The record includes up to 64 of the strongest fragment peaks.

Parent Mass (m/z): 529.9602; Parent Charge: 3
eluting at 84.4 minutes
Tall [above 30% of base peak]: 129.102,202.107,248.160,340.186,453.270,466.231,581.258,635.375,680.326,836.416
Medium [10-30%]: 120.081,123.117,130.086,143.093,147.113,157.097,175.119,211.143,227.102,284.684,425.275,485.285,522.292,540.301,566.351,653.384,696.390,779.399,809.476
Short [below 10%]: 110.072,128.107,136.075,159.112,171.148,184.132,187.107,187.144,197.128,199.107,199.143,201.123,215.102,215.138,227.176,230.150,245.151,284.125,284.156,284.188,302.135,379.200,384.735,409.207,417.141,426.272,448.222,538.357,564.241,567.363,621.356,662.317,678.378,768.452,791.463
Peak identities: y1-H2O at 129.102; y1-NH3 at 130.086; y1 at 147.113; int(VG) at 157.097; int(SV-CO) at 159.112; int(VV-CO) at 171.148; int(SV) at 187.107; int(PE-CO) at 199.107; int(VV) at 199.143; int(LS) at 201.123; b2 at 211.143; int(VD) at 215.102; int(PE) at 227.102; int(LL) at 227.176; y2-H2O at 230.150; y2 at 248.160; int(VDS-H2O) at 284.125; int(VDS) at 302.135; b3 at 340.186; y3 at 379.200; a4 at 425.275; y4-H2O at 448.222; b4 at 453.270; y4 at 466.231; a5 at 538.357; int(PELLS) at 540.301; b5 at 566.351; y5 at 581.258; b6-H2O at 635.375; b6 at 653.384; y6-H2O at 662.317; y6 at 680.326; y7 at 779.399; b8-H2O at 791.463; b8 at 809.476; y8 at 836.416
Proposed peptides:
  IPELLSVGVVDSMTK	high
Elemental formula: C70H122N16O23S
Calculated monoisotopic mass: 1586.8589 Da
Precursor error: -0.1 ppm
Backbone bonds with an ion: 13 of 14
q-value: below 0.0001
Protein's organism: Mus musculus
Measured neutral mass: 1586.859 Da

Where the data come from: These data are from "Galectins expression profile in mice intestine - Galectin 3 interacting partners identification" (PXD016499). Sample species: Mus musculus. The sample: strain: C57BL/6; material: jejunum enterocytes. Enzyme: trypsin. The experiment used HCD for fragmentation.